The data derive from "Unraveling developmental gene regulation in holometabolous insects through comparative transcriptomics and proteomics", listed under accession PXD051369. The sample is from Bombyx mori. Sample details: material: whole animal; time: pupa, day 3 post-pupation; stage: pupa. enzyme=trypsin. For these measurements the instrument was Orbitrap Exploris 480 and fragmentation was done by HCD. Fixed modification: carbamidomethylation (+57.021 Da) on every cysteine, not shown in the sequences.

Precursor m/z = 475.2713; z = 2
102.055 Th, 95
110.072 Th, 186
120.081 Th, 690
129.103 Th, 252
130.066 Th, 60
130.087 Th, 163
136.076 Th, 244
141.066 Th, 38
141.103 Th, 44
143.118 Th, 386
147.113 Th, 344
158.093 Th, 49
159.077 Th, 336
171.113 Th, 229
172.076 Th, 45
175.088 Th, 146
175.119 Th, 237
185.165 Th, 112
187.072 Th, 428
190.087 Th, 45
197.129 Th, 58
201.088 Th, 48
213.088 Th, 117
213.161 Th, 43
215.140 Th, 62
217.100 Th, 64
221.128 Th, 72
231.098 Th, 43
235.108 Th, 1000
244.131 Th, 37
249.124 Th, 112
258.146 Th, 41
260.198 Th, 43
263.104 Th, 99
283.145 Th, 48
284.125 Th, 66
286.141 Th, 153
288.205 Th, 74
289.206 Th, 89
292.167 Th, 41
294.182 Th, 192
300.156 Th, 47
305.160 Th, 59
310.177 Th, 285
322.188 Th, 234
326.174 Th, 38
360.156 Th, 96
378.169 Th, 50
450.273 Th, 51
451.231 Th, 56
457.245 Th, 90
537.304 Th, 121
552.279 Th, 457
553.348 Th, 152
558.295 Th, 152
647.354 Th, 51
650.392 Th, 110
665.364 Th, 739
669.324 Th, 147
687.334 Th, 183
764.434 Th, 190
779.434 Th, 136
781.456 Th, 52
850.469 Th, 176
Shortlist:
- VAELSGVFK (0.99)
PTMs: none | Molecular formula: C44H72N10O13 | Calculated monoisotopic mass: 948.5280 Da | Precursor mass error: +0.0 ppm | Explained intensity: 30% | Cleavages seen: 7 of 8 | Source protein: Vitellogenin domain-containing protein (101743290, A0A8R2M810)
Annotated peaks:
- Imm-E, 102.055
- Imm-F, 120.081
- y1-H2O, 129.103
- y1-NH3, 130.087
- a2, 143.118
- y1, 147.113
- b2, 171.113
- int(SGV), 244.131
- int(LSG), 258.146
- y2, 294.182
- b3, 300.156
- y4, 450.273
- y5, 537.304
- y6, 650.392
- y7, 779.434
- y8, 850.469
Another precursor seems to contribute: DAVLTEFR [z=2] - y1 175.119, b2 187.072, b3 286.141, y2 322.188, y3 451.231, y4 552.279, y5 665.364, y6 764.434